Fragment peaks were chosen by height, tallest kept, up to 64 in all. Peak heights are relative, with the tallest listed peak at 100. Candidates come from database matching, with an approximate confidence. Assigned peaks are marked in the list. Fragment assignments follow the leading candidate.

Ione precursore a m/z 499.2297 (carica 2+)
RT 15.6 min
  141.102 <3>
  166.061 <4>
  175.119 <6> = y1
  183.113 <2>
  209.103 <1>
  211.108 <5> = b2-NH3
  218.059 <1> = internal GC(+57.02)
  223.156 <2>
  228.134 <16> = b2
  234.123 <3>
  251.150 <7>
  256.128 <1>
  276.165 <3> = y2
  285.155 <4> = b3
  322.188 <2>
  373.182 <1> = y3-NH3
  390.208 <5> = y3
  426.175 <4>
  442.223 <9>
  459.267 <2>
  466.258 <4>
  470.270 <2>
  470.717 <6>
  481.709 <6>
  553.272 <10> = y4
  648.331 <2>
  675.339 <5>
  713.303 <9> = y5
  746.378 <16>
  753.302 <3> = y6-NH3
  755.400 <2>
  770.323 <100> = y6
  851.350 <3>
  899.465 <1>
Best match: (+42.01)-GKGC(+57.02)YNTR
Reliability: 90%
Could also be: GK(+42.01)GC(+57.02)YNTR (10%)
Same sequence; the site is what is uncertain.
Calculated mass: 996.4447 Da
From protein: ATP-dependent RNA helicase DDX1 (DDX1, Q92499)
Protein positions: 635-642
Protein's organism: Homo sapiens

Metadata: Biological source: Homo sapiens. The sample: run type: fraction series; strain: Jurkat; material: cell lysate; extract: ubiquitinated peptides (COFRADIC enrichment); method: Q Exactive. Peptides were generated by digestion with trypsin. How were the ions fragmented? By HCD.